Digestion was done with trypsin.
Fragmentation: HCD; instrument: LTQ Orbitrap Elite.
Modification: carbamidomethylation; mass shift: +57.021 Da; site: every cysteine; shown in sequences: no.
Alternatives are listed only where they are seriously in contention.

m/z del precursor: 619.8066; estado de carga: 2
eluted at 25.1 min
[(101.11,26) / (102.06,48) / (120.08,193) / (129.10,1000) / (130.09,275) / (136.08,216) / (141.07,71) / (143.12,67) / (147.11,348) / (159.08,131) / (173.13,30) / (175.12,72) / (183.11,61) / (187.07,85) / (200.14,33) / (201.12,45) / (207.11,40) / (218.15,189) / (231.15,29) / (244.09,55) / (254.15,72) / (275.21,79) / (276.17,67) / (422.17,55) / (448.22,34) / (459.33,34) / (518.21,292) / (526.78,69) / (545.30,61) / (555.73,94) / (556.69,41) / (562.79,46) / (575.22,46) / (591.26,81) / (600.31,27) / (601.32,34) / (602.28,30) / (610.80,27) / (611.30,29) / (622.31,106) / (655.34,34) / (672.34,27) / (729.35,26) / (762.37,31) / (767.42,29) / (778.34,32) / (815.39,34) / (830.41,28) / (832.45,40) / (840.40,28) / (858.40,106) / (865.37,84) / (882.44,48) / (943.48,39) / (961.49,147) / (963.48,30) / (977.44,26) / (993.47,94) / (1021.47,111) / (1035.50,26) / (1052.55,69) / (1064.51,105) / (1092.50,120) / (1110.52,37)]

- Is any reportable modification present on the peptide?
  Modifications to report: none.

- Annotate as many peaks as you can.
  y1 +K 147.11; y2 +A 218.15; y5 +ETY 611.30; y6 +R 767.42; y7 +D 882.44; y9 +GI 1052.55; y9^2 526.78; b2 +GE 187.07; b3 +G 244.09; b8 858.40; b9 +Y 1021.47; b10 +A 1092.50; y1-H2O 129.10; y1-NH3 130.09; y2-H2O 200.14; y2-NH3 201.12; a2 159.08; a8 830.41; a9 993.47; a10 1064.51; p-H2O^2 610.80; immonium K 101.11; immonium E 102.06; immonium Y 136.08

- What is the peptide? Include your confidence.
  GEGIDRETYAK
Conf.: confident, 99%